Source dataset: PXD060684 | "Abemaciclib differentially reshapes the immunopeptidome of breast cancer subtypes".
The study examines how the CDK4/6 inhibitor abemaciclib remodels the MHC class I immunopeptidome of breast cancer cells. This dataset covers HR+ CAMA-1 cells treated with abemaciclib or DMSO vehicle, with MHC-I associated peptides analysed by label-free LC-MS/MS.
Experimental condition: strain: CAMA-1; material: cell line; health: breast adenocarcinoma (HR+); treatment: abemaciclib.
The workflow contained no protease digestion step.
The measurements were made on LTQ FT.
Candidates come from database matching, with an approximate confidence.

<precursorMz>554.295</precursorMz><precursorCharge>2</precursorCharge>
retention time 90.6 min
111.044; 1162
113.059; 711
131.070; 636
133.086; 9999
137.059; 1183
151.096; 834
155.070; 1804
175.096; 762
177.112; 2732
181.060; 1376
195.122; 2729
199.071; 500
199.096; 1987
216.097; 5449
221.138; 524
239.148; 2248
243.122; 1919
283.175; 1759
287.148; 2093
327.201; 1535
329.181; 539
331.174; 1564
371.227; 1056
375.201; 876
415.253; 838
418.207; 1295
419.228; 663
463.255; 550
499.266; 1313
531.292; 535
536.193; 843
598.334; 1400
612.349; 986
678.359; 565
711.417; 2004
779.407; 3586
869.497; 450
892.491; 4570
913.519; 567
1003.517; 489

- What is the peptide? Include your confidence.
  SQITFLHVY
ID confidence: 0.99

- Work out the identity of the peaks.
  b_2 (216.097) | y_7 (892.491) | y_6 (779.407) | internal TFLH (499.266) | y_3 (418.207) | y_5 (678.359) | b_3 (329.181) | y_4 (531.292) | b_2-NH3 (199.071) | y_8-NH3 (1003.517)

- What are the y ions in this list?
  y3, y4, y5, y6 and y7.